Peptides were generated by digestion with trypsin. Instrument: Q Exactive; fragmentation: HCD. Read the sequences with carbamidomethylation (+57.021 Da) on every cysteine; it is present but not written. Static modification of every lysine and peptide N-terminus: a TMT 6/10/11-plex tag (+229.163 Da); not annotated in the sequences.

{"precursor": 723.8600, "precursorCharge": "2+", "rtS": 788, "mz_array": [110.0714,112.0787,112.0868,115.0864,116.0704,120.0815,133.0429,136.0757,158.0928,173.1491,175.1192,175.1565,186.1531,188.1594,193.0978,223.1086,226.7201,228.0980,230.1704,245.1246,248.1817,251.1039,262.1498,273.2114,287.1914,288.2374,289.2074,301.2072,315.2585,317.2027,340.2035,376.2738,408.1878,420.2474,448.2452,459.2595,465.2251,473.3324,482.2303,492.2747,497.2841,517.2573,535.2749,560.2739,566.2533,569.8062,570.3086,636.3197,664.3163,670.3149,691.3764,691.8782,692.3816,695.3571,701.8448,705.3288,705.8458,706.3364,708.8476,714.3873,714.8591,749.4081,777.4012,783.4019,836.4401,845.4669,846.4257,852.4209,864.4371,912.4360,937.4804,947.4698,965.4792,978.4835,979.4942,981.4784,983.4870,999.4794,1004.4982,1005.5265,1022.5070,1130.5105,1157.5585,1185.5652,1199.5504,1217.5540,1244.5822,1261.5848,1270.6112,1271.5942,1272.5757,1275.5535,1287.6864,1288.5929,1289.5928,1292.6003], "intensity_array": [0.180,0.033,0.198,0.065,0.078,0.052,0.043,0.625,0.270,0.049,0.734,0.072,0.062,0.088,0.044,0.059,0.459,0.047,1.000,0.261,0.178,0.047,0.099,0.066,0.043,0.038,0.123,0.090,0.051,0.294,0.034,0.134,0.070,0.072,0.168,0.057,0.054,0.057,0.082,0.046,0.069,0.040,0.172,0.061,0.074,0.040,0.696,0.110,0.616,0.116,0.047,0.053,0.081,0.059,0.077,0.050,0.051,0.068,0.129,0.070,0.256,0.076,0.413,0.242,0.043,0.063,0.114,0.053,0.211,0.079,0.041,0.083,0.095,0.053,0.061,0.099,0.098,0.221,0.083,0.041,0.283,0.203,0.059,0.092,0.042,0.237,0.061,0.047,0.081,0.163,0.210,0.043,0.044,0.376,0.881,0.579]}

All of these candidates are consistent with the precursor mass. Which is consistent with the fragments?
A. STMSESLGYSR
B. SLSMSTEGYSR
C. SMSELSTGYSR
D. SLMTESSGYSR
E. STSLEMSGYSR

Answer: C

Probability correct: 90%
Peaks accounted for: immonium R-NH3 112.0868 | immonium Y 136.0757 | y(1)-NH3 158.0928 | y(1) 175.1192 | internal YS-CO 223.1086 | cleaved tag 230.1704 | y(2)-NH3 245.1246 | internal YS 251.1039 | y(2) 262.1498 | a(1) 289.2074 | b(1) 317.2027 | y(3)-NH3 408.1878 | a(2) 420.2474 | b(2) 448.2452 | y(4) 482.2303 | b(3)-H2O 517.2573 | b(3) 535.2749 | y(5)-NH3 566.2533 | a(4) 636.3197 | b(4) 664.3163 | y(6) 670.3149 | precursor-H2O++ 714.8591 | a(5) 749.4081 | b(5) 777.4012 | y(7) 783.4019 | a(6) 836.4401 | b(6)-H2O 846.4257 | b(6) 864.4371 | y(8) 912.4360 | a(7) 937.4804 | b(7)-H2O 947.4698 | b(7) 965.4792 | y(9)-H2O 981.4784 | y(9) 999.4794 | b(8)-H2O 1004.4982 | b(8) 1022.5070 | y(10) 1130.5105 | a(9) 1157.5585 | b(9) 1185.5652 | b(10) 1272.5757